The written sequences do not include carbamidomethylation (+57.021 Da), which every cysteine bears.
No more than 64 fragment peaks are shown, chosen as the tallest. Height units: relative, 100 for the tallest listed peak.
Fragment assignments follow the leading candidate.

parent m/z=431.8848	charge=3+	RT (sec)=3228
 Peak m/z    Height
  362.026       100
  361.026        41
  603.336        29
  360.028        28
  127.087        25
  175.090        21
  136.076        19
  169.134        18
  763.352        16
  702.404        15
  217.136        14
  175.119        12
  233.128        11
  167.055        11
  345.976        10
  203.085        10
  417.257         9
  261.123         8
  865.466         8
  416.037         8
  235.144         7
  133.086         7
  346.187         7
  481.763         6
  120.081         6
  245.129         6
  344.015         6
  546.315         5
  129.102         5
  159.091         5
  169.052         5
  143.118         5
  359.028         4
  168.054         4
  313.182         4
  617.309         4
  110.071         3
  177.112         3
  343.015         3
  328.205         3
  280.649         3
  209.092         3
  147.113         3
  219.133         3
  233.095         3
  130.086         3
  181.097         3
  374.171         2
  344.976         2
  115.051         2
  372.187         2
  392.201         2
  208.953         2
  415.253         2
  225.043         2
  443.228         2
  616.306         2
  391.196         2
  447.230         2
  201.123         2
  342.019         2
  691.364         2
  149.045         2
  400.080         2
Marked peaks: 136.076 [immonium Y] | 159.091 [immonium W] | 175.090 [a(2)+] | 175.119 [y(1)+] | 203.085 [b(2)+] | 417.257 [y(2)+] | 481.763 [y(6)++] | 603.336 [y(3)+] | 702.404 [y(4)+] | 865.466 [y(5)+]
ID: AMEPYVWK(+114.04)R (99%)
Molecular formula: C59H88N16O15S
Error: -0.8 ppm
Bond coverage: 7 of 8
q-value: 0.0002
Residues whose order the peaks leave open: A1-M2

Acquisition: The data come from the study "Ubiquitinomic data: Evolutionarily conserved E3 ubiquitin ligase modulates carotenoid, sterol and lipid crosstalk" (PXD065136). Sample source (organism): Phaffia rhodozyma. Sample details: strain: CBS 6938; genotype: wild type; material: cells; time: 12 h culture; extract: K-ε-GG ubiquitin remnant peptide enrichment. The peptides result from digestion with trypsin. Instrument and fragmentation method: Q Exactive HF-X, HCD.